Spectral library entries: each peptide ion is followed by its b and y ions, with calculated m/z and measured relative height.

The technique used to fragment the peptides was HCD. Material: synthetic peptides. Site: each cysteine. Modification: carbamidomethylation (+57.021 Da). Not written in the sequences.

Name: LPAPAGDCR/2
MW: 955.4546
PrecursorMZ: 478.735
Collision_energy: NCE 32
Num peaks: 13
175.119 12 y1
211.144 40 b2
282.181 27 b3
335.150 34 y2
338.148 88 y6++
373.666 19 y7++
422.193 80 y8++
507.198 10 y4
578.235 14 y5
622.320 10 b7
675.288 100 y6
746.325 39 y7
843.378 13 y8

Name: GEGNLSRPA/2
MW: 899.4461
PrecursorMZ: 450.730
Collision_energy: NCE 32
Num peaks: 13
187.071 38 b2
187.108 25 y2
244.093 6 b3
272.166 1 y5++
329.188 1 y6++
343.209 19 y3
358.136 3 b4
406.206 1 b8++
430.241 100 y4
543.325 48 y5
558.252 1 b6
657.368 16 y6
714.389 85 y7

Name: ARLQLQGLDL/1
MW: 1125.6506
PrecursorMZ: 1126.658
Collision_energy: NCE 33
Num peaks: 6
228.146 7 b2
341.230 8 b3
469.288 7 b4
545.293 6 y5
710.431 6 b6
995.563 100 b9

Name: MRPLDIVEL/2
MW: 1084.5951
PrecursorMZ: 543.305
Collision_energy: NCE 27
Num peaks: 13
132.102 19 y1
261.145 11 y2
288.149 5 b2
307.160 2 b5++
360.213 1 y3
363.702 6 b6++
413.236 9 b7++
477.758 12 b8++
498.286 2 b4
613.313 30 b5
726.397 77 b6
825.465 100 b7
954.508 46 b8

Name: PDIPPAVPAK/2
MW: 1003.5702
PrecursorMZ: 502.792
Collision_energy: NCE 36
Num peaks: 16
147.113 8 y1
213.087 100 b2
218.150 4 y2
291.684 3 y6++
315.203 44 y3
326.171 9 b3
340.211 12 y7++
414.271 5 y4
423.224 2 b4
485.308 2 y5
582.361 17 y6
591.314 2 b6
679.414 61 y7
690.382 2 b7
792.498 2 y8
907.525 2 y9

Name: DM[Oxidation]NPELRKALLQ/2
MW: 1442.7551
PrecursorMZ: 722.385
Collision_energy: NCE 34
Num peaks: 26
147.076 88 y1
260.160 57 y2
263.070 100 b2
373.245 5 y3
377.113 31 b3
421.285 3 y7++
444.282 3 y4
485.806 1 y8++
534.332 54 y9++
536.266 21 b9++
572.377 7 y5
591.354 27 y10++
592.808 20 b10++
603.208 4 b5
649.350 10 b11++
664.871 15 y11++
728.478 16 y6
841.562 26 y7
872.393 6 b7
970.604 11 y8
1000.488 7 b8
1067.657 97 y9
1071.525 9 b9
1181.700 25 y10
1184.609 11 b10
1297.693 7 b11

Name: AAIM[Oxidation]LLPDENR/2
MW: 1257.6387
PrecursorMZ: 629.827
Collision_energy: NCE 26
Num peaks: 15
143.081 1 b2
175.119 1 y1
256.166 5 b3
289.162 2 y2
403.201 10 b4
418.204 4 y3
502.247 6 y8++
516.285 13 b5
533.231 1 y4
558.790 9 y9++
630.284 100 y5
743.368 18 y6
856.452 14 y7
1003.488 10 y8
1116.572 1 y9